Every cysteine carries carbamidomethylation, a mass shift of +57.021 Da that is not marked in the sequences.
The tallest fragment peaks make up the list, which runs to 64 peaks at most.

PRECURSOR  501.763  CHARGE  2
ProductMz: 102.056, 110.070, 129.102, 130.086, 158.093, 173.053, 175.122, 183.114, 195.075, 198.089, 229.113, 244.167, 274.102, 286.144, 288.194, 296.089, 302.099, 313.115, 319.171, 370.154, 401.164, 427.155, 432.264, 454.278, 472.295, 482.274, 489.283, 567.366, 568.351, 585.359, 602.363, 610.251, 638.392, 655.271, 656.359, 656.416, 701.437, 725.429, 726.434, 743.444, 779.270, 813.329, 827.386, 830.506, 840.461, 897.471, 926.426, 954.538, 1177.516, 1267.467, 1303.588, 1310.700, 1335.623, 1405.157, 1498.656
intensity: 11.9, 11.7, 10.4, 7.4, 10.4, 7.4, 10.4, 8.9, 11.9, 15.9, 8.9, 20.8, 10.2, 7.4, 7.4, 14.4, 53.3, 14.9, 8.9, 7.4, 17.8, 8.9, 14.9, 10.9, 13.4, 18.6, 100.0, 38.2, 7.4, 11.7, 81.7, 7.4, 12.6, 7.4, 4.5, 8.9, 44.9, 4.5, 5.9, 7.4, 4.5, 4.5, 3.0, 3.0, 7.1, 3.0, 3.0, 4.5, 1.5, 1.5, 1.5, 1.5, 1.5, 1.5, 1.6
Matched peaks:
y5: 489.28
y6: 602.36
b3: 302.10
y7: 701.44
b4: 401.16
y4: 432.26
immonium E: 102.06
y1-NH3: 158.09
y1: 175.12
a3: 274.10
y3: 319.17
b2: 173.05
Possible sequences:
1. DGEVIGLSGR [very high, 99%]
Molecular formula: C41H71N13O16
Theoretical neutral mass: 1001.5142 Da
Intensity explained: 51%
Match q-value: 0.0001
Neutral mass: 1001.511 Da
Residues whose order the peaks leave open: D1-G2, S8-G9

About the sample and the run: The material is from Oryctolagus cuniculus cuniculus. Sample details: strain: paternal line R; material: spermatozoa. The sample was digested using trypsin. The spectra were recorded on TripleTOF 5600.